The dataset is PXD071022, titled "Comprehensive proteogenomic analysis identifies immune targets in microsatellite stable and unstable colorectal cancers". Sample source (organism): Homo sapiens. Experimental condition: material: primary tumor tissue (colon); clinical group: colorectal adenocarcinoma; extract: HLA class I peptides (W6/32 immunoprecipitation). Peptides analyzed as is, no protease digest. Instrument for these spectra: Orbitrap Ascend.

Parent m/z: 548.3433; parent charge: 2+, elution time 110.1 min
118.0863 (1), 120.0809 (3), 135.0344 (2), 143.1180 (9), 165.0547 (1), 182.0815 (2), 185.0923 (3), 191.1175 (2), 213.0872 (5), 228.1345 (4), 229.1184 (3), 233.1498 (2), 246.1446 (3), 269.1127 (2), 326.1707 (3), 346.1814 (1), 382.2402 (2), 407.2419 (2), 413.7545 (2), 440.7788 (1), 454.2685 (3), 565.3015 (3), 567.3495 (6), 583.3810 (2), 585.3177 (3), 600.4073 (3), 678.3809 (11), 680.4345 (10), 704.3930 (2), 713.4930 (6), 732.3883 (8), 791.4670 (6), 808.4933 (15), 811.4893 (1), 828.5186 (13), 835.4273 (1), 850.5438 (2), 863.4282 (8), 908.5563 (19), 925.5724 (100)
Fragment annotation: 118.09 [y(1)], 143.12 [a(2)], 185.09 [PD-CO internal], 213.09 [PD internal], 228.13 [y(2)-H2O], 229.12 [y(2)-NH3], 246.14 [y(2)], 326.17 [LPD internal], 454.27 [PDLK internal], 567.35 [PDLKL internal], 583.38 [y(5)-NH3], 600.41 [y(5)], 680.43 [PDLKLL internal], 713.49 [y(6)], 811.49 [y(7)-NH3], 828.52 [y(7)], 850.54 [b(8)], 925.57 [y(8)]
Ranking: {"GLPDLKLLQV": 0.99}
Modifications: none; Elemental formula: C51H90N12O14; Monoisotopic mass: 1094.6699 Da; Precursor mass error: +1.9 ppm; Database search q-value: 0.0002; Organism: Homo sapiens; Neutral mass: 1094.672 Da